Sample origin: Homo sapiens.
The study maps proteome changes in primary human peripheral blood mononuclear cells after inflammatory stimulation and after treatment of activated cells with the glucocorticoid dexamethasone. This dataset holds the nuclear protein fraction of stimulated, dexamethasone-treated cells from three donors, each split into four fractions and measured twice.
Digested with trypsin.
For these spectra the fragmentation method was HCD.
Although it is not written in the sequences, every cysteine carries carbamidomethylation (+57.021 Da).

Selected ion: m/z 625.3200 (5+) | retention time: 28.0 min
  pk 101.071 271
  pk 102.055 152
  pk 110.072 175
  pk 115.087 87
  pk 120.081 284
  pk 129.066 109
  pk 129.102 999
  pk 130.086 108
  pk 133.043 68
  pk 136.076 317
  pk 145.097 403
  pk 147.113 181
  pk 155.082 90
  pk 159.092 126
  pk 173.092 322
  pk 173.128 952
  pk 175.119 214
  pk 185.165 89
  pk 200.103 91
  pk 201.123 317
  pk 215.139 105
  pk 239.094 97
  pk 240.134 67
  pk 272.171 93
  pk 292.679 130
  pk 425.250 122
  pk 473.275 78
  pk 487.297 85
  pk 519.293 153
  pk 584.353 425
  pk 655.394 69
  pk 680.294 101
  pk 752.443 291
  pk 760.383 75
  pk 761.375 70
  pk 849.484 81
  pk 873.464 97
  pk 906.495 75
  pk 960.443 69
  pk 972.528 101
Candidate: TVTAAGAENIQQKTDEKVDESGPPAPSKPR via the M+1 peak, 60%; TVTAAGAEN[+0.9840]IQQKTDEKVDESGPPAPSKPR, 10%; TVTAAGAENIQ[+0.9840]QKTDEKVDESGPPAPSKPR, 10%; TVTAAGAENIQQ[+0.9840]KTDEKVDESGPPAPSKPR, 10%
From protein: Sister chromatid cohesion protein PDS5 homolog A (PDS5A, Q29RF7)
Species: Homo sapiens
Peak identities for the first candidate: 175.119 (y1); 272.171 (y2); 487.297 (y4); 584.353 (y5); 292.679 (y5++); 655.394 (y6); 752.443 (y7); 849.484 (y8); 425.250 (y8++); 201.123 (b2); 173.128 (a2); 200.103 (internal AAG); 101.071 (imm. Q); 102.055 (imm. E)